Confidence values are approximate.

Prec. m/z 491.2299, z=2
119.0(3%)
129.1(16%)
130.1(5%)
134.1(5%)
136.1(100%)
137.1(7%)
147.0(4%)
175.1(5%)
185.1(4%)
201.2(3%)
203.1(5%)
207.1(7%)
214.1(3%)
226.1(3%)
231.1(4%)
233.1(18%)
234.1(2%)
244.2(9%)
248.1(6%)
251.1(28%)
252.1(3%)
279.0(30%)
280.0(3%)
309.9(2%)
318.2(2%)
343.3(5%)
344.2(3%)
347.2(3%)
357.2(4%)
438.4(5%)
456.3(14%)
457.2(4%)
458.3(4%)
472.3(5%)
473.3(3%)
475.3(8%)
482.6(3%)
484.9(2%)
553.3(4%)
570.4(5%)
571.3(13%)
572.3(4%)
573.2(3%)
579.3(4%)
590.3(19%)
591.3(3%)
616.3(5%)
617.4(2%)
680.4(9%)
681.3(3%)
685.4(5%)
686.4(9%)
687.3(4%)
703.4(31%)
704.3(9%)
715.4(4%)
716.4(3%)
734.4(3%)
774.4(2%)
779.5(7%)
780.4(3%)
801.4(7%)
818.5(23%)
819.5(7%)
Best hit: YDLDKVND
Confidence: very strong
Calculated monoisotopic mass: 980.4451 Da
Precursor error: +0.2 ppm
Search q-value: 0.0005
Protein match: cellulase (Ccel_0428, B8I5Z4)
Precursor neutral mass: 980.445 Da
Termini: one end was not made by the enzyme
Assignments: y6 (703.4) | b2 (279.0) | a2 (251.1) | y7 (818.5) | y5 (590.3) | y6 isotope (704.3) | y6-NH3 (686.4) | y4 (475.3) | y7-NH3 (801.4) | y7 isotope (819.5) | y2 (248.1) | y1 (134.1) | y6-H2O (685.4) | y6-NH3 isotope (687.3) | y2-NH3 (231.1) | y5 isotope (591.3) | b6 (734.4) | y3 (347.2)

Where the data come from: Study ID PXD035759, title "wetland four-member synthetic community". Protein digestion was performed with trypsin. Mass spectrometer LTQ Orbitrap Elite, fragmentation HCD. MS2 resolution: low (0.5 m/z tolerance).